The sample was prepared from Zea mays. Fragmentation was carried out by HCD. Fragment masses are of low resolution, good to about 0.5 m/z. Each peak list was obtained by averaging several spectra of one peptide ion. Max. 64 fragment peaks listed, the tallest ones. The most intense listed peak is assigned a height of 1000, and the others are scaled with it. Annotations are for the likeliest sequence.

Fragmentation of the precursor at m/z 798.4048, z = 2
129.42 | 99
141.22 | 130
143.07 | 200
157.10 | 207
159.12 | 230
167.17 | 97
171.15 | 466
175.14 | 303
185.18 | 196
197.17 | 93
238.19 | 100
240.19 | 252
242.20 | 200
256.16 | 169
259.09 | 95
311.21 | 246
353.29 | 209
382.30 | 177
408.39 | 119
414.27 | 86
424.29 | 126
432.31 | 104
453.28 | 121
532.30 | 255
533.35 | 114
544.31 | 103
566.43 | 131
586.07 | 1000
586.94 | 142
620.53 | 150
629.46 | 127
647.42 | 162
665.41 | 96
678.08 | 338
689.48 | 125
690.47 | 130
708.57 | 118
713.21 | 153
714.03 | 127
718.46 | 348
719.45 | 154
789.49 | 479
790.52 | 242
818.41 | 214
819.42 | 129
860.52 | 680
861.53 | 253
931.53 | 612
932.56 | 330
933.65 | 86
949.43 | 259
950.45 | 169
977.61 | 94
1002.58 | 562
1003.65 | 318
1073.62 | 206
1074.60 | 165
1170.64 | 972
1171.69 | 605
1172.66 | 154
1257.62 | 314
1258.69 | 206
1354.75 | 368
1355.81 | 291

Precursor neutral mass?
Neutral mass = 2 × (m/z − 1.00728) = 1594.795 Da.

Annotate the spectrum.
175.14 = y1 +R; 532.30 = y4 +EVE; 718.46 = y6 +AD; 860.52 = y8 +AA; 931.53 = y9 +A; 1002.58 = y10 +A; 1073.62 = y11 +A; 1170.64 = y12 +P; 586.07 = y12++; 1257.62 = y13 +S; 1354.75 = y14 +P; 678.08 = y14++; 171.15 = b2 +VA; 242.20 = b3 +A; 665.41 = b8; 949.43 = b12; 157.10 = y1-H2O; 311.21 = a4; 566.43 = a7; 647.42 = y5 or b8-H2O; 533.35 = y4 isotope; 719.45 = y6 isotope; 861.53 = y8 isotope; 932.56 = y9 isotope; 950.45 = b12 isotope; 1003.65 = y10 isotope; 1074.60 = y11 isotope; 1171.69 = y12 isotope; 1258.69 = y13 isotope; 1355.81 = y14 isotope

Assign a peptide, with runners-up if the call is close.
VAAPSPAAAAAADEVER (near certain, 99%)

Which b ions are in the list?
b2, b3, b8 and b12.

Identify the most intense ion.
m/z: 586.07 | Ion: y12++ | Description: the last 12 residues (PAAAAAADEVER), charge 2+